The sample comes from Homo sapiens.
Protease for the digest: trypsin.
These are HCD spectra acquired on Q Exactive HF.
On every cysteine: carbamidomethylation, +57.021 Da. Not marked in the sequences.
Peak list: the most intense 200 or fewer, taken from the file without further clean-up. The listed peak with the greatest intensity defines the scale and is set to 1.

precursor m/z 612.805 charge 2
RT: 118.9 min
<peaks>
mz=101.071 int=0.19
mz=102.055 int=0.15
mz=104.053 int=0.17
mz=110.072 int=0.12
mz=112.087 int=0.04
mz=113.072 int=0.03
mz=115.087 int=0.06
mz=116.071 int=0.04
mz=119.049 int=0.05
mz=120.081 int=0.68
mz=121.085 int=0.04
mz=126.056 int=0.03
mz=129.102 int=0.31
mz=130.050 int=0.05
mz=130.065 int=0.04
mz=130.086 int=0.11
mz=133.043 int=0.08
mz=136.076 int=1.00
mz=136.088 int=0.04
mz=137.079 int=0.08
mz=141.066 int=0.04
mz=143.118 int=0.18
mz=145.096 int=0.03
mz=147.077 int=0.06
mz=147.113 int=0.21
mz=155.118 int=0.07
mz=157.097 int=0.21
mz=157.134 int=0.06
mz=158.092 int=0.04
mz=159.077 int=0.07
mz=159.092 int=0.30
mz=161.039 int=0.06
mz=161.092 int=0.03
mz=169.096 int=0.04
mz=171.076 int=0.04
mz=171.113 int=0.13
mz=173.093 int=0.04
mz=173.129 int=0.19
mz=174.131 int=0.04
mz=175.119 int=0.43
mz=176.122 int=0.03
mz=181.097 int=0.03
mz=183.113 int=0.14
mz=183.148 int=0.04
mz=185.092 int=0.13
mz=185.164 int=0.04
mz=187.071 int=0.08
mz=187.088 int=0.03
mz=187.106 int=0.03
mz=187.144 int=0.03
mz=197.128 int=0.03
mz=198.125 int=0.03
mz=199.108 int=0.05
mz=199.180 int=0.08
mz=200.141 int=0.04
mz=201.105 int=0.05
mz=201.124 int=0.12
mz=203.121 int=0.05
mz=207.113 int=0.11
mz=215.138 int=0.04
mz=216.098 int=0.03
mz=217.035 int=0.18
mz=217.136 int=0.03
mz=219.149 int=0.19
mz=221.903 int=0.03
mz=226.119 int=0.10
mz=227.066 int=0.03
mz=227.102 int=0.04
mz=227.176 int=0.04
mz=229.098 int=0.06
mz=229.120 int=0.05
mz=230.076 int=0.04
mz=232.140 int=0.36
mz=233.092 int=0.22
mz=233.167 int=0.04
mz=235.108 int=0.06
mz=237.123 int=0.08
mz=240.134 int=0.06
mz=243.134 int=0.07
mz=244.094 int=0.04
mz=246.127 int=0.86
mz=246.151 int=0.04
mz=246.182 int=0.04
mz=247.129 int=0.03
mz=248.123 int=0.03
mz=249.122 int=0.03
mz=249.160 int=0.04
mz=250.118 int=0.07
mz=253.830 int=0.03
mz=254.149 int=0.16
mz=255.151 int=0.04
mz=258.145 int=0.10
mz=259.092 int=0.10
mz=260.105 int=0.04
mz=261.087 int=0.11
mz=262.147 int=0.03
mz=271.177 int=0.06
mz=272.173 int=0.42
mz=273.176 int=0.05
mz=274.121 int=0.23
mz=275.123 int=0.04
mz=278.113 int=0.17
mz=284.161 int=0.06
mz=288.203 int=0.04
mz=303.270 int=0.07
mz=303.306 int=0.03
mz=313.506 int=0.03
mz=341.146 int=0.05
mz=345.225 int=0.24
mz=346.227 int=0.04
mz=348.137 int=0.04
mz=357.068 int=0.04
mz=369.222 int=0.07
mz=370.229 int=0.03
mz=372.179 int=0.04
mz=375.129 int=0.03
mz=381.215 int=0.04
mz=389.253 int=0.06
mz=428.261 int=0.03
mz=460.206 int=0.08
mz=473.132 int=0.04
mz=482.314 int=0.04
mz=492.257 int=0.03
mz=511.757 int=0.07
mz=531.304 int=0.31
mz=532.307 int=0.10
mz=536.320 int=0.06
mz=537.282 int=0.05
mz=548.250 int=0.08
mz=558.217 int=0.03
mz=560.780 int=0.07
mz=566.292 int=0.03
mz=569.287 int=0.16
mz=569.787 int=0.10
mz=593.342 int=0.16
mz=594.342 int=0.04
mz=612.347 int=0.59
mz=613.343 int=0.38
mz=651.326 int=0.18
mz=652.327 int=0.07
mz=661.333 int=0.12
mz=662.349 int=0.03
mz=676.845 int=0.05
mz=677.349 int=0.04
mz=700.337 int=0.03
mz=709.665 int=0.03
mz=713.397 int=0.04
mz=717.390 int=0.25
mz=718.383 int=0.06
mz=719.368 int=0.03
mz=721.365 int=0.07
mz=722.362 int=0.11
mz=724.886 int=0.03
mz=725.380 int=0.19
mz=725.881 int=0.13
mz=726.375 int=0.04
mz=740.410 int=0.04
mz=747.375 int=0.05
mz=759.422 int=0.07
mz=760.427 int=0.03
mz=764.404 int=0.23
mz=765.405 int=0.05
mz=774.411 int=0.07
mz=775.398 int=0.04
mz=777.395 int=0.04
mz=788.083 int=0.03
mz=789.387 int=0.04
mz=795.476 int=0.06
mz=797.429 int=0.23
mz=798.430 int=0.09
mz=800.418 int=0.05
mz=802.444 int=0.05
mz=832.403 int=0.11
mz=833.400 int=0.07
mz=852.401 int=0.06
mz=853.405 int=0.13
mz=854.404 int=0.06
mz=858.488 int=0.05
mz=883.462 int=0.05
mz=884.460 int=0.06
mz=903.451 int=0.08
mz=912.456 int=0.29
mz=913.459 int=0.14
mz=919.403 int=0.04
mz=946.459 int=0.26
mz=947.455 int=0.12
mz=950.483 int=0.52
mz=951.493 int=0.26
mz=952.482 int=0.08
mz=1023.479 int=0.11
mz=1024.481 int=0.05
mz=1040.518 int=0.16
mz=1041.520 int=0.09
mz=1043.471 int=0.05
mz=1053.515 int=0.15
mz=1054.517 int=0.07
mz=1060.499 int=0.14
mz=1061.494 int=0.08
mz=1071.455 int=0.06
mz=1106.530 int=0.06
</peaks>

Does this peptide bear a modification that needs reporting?
Modifications to report: none.

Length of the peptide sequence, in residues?
Length: 11 residues.

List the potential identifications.
SPQDGFGFTLR
Posterior probability: 0.99

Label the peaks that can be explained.
175.12	y(1)
288.20	y(2)
389.25	y(3)
536.32	y(4)
593.34	y(5)
740.41	y(6)
797.43	y(7)
912.46	y(8)
1040.52	y(9)
569.29	y(10)++
185.09	b(2)
158.09	y(1)-NH3
271.18	y(2)-NH3
1023.48	y(9)-NH3
511.76	y(9)-H2O++
560.78	y(10)-NH3++
919.40	b(9)-H2O
157.10	a(2)
101.07	imm Q
112.09	imm R-NH3
120.08	imm F
121.09	imm F M+1
176.12	y(1) M+1
569.79	y(10)++ M+1
594.34	y(5) M+1
798.43	y(7) M+1
913.46	y(8) M+1
1024.48	y(9)-NH3 M+1
1041.52	y(9) M+1
Looks chimeric with: YNNDWWIGR (2+), giving y(2) 232.14, b(2) 278.11, y(3) 345.23, y(4) 531.30, y(7) 946.46, y(8) 1060.50